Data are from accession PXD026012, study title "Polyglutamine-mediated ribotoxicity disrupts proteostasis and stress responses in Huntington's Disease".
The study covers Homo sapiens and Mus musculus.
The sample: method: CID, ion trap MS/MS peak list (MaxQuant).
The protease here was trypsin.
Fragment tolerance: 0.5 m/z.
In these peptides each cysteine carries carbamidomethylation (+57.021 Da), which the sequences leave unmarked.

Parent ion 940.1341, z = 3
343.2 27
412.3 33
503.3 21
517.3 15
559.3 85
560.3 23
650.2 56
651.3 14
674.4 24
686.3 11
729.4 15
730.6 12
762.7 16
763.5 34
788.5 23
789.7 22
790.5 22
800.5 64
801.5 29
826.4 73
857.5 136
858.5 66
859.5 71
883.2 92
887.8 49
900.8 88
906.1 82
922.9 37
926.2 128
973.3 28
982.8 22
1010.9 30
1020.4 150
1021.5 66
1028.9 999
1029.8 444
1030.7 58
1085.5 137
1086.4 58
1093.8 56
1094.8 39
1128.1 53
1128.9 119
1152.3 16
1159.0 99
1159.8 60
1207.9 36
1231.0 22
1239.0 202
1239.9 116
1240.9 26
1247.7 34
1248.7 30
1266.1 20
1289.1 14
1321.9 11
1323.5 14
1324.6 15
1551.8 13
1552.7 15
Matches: {"[+43.0058]-EAVCFIPGEGHTLQEHQIVLVEGGR": "very low"}
Annotation: 517.3 (y5); 729.4 (y7); 1028.9 (y19²⁺); 1159.0 (y21²⁺); 1239.0 (y22²⁺); 883.2 (y24³⁺); 343.2 (b3); 503.3 (b4); 650.2 (b5); 763.5 (b6); 857.5 (b23-NH3³⁺ or b23-H2O³⁺); 1085.5 (b10-H2O or y20²⁺); 651.3 (b5 isotope)